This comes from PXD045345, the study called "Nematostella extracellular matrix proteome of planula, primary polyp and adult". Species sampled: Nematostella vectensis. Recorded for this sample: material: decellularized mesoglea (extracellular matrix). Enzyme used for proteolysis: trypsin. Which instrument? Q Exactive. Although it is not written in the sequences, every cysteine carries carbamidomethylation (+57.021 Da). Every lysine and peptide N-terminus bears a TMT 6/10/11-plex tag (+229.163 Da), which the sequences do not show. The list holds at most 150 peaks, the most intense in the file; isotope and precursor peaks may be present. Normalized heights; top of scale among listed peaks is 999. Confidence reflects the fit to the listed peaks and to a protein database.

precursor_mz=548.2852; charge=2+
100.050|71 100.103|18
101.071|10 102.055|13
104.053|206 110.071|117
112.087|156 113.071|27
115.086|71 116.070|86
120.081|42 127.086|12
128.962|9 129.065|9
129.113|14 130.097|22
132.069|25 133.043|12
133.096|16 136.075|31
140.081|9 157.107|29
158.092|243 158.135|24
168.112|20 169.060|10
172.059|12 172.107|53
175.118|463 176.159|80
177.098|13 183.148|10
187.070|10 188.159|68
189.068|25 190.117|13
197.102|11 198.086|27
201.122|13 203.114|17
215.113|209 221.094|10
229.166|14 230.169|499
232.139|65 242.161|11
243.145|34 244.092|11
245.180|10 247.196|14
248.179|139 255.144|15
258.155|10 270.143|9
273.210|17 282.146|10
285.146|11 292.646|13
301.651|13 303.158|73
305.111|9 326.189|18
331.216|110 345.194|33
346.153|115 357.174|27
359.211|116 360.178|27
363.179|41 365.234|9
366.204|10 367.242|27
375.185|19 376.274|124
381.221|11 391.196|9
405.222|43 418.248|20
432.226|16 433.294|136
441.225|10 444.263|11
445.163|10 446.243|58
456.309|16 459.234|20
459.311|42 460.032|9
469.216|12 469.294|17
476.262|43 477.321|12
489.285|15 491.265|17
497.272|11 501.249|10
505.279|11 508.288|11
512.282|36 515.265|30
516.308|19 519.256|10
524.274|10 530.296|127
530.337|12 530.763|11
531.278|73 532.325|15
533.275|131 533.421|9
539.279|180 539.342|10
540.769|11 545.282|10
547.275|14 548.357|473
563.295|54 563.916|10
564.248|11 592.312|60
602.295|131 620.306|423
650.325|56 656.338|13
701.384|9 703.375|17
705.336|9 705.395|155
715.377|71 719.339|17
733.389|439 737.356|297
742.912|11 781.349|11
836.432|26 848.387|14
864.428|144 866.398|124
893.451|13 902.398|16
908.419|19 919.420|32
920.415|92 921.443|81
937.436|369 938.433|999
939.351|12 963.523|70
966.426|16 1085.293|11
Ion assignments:
y1: 175.12
y2: 232.14
y3: 363.18
y4: 476.26
y5: 563.30
y6: 650.33
y7: 737.36
b1: 359.21
b2: 446.24
b3: 533.28
b4: 620.31
b5: 733.39
b6: 864.43
b7: 921.44
y1-H2O: 157.11
y1-NH3: 158.09
y2-NH3: 215.11
y3-NH3: 346.15
y4-NH3: 459.23
y5-H2O: 545.28
y7-H2O^2: 360.18
b3-H2O: 515.27
b4-H2O: 602.30
b5-H2O: 715.38
a1: 331.22
a2: 418.25
a3: 505.28
a4: 592.31
a5: 705.40
a6: 836.43
a7: 893.45
prec-H2O^2: 539.28
int. MG: 189.07
int. SL: 201.12
int. SSSL: 375.19
imm E: 102.06
imm M: 104.05
imm R-NH3: 112.09
imm R: 129.11
whole tag: 230.17
Match: ESSSLMGR
Posterior probability: 99%
PTMs: only the fixed ones; Elemental formula: C41[13C]4H79N12[15N]O16S; Mass error: -3.1 ppm; Cleavages seen: 7 of 7; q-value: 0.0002; Taxon: Nematostella vectensis; Observed mass: 1094.556 Da